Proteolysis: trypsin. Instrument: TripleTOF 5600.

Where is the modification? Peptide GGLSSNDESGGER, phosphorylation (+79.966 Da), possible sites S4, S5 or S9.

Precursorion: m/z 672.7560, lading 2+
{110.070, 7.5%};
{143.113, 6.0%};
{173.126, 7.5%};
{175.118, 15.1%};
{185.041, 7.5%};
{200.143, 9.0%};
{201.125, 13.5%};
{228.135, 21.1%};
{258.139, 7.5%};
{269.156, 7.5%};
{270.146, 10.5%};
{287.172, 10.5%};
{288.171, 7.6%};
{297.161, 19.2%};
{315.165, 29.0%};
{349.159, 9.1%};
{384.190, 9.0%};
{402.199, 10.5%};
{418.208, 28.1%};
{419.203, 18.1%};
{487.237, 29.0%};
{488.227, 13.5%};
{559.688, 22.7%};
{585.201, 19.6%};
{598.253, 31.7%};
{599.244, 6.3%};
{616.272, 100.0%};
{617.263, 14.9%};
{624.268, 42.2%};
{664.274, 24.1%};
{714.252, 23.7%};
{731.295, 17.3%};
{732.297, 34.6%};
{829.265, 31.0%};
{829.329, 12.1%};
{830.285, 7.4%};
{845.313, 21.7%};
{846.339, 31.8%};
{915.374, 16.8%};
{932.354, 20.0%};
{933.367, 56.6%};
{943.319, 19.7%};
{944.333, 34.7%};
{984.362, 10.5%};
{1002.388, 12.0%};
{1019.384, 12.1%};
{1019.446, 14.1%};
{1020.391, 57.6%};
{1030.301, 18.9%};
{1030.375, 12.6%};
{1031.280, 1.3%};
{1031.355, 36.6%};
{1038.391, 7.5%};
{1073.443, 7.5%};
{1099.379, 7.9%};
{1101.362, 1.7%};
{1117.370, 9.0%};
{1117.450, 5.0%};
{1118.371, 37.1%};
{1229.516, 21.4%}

The modification must be on S9, not on S5, to fit y6 at 714.252, y7 at 829.265 and y8 at 943.319. The assignment to S9 agrees with b4 at 315.165, y6 at 714.252 and y7 at 829.265, while the assignment to S4 does not. The modification resides on S9; written in full, GGLSSNDES[Phospho]GGER.

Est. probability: 99%
Fragment assignments:
* 175.118 = y1
* 200.143 = a3
* 228.135 = b3
* 287.172 = a4
* 297.161 = b4-H2O
* 315.165 = b4
* 384.190 = b5-H2O
* 402.199 = b5
* 418.208 = y4
* 585.201 = y5
* 616.272 = y6-H3PO4
* 714.252 = y6
* 731.295 = y7-H3PO4
* 829.265 = y7
* 829.329 = b9-H3PO4
* 932.354 = y9-H3PO4
* 943.319 = y8
* 1019.384 = y10-H3PO4
* 1099.379 = y10-H2O
* 1117.370 = y10